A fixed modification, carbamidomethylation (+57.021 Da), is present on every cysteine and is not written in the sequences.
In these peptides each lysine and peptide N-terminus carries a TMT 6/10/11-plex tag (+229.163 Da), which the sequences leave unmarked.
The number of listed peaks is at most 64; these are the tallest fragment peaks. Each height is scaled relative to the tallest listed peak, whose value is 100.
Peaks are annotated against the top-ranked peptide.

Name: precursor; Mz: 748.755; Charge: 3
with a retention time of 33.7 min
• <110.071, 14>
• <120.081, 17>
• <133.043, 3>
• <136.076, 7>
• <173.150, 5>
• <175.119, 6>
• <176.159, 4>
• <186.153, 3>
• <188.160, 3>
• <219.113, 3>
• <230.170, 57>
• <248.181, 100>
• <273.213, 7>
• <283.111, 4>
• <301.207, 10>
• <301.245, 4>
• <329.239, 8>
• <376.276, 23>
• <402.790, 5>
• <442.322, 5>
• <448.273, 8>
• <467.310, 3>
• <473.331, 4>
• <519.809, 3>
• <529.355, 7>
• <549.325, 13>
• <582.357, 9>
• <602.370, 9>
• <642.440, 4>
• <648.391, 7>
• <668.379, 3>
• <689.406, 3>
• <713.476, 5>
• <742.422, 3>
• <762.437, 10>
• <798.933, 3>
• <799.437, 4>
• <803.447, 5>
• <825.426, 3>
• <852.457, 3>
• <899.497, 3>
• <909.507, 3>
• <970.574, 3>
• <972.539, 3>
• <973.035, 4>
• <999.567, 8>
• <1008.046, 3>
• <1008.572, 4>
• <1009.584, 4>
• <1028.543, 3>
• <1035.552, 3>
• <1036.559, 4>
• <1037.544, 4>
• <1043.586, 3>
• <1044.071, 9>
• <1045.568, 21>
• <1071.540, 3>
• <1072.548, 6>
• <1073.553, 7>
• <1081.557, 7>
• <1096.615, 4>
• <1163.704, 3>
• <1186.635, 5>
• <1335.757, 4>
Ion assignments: 120.081 [immonium F], 230.170 [whole tag], 273.213 [a1], 301.207 [b1], 376.276 [y1], 402.790 [y3^2], 448.273 [b2], 467.310 [y4^2], 549.325 [b3], 582.357 [y6^2], 648.391 [b4], 668.379 [y8^2], 762.437 [b5], 798.933 [y10^2], 799.437 [y10^2 isotope], 909.507 [b6], 972.539 [y13^2], 973.035 [y13^2 isotope], 1081.557 [b8], 1163.704 [y6], 1335.757 [y8]
Peptide matches:
1. AFTVNFGDTEEAKK	0.99
Monoisotopic mass: 2243.2406 Da; Matched intensity: 39%; Cleavages seen: 10 of 13; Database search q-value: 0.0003; Protein: Alpha-1-antitrypsin (SERPINA1, P01009); Residues: 166-179; Protein's organism: Homo sapiens; Cleavage: one end was not made by the enzyme; Order taken from the database: G7-D8, T9-E10, A12-K13

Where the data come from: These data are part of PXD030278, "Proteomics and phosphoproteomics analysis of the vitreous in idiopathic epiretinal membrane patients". Organism of origin: Homo sapiens. Sample conditions: material: vitreous humor. For digestion, trypsin was used. Note that the data were acquired on Orbitrap Exploris 480 with HCD fragmentation.